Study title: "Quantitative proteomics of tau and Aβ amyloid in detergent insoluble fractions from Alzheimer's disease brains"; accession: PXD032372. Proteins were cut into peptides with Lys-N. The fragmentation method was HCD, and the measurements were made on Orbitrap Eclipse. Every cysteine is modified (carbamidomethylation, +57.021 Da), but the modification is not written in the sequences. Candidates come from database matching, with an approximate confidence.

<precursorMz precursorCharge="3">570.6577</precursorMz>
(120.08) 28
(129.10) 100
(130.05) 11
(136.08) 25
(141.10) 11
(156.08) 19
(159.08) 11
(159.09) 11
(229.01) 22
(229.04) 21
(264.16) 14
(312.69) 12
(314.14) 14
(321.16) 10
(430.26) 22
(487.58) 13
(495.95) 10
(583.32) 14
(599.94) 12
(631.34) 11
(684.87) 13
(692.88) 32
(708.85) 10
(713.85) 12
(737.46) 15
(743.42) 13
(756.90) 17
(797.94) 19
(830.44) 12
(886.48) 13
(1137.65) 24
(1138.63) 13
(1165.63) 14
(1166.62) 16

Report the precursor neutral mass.
Neutral mass: 1708.951 Da; formula: (m/z − 1.00728) × 3.

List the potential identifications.
KTSLPPISPGRYSPIP - secure

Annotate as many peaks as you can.
y8 at 886.48; b3++ +KTS at 159.09; b4 +L at 430.26; b5++ +P at 264.16; b6++ +P at 312.69; b7 +I at 737.46; b13++ at 692.88; b15++ +PI at 797.94; y11-H2O at 1165.63; y11-NH3 at 1166.62; y11-H2O++ at 583.32; imm(Y) at 136.08

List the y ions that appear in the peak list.
y8.

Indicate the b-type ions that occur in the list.
b3, b4, b5, b6, b7, b13 and b15.

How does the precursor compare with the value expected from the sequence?
The theoretical value, m/z 570.6577, yields a relative error of 0.0 ppm.